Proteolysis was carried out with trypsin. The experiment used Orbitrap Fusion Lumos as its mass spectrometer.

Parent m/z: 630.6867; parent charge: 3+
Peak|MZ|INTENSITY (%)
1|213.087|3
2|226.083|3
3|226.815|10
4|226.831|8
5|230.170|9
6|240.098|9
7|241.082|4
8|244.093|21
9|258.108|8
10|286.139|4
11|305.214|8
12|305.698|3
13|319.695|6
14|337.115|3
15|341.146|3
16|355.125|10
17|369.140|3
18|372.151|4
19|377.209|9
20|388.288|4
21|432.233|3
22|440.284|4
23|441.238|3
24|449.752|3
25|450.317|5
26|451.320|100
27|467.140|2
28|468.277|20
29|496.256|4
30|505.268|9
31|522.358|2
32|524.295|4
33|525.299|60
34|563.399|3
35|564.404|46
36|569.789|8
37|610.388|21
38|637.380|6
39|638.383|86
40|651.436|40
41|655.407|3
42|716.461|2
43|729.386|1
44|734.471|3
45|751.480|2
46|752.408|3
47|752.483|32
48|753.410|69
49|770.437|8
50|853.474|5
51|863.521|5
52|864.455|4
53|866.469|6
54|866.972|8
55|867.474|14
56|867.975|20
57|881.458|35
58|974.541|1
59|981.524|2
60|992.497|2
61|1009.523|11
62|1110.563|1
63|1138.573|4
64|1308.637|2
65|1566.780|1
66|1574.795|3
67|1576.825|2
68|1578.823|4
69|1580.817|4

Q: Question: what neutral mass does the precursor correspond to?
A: That works out to 1889.038 Da: (m/z − 1.00728) × 3.

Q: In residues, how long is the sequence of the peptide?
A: Its length is 11 residues.

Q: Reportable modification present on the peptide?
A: Yes, it bears a TMTpro tag on the N-terminus and a TMTpro tag on K11.

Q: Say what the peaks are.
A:
mz,ion
451.320,y1 +K[TMTpro]
564.404,y2 +L
651.436,y3 +S
752.483,y4 +T
468.277,b1 +[TMTpro]-Y
525.299,b2 +G
638.383,b3 +I
753.410,b4 +D
1009.523,b6 +QQ
1138.573,b7 +E
734.471,y4-H2O
863.521,y5-H2O
992.497,b6-NH3
1308.637,b9-H2O
440.284,a1
610.388,a3
240.098,internal-QE-H2O
244.093,internal-DQ
258.108,internal-QE
286.139,internal-GID
372.151,internal-DQQ
305.214,cleaved tag

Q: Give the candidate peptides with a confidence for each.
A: [TMTpro]-YGIDQQETSLK[TMTpro] - very strong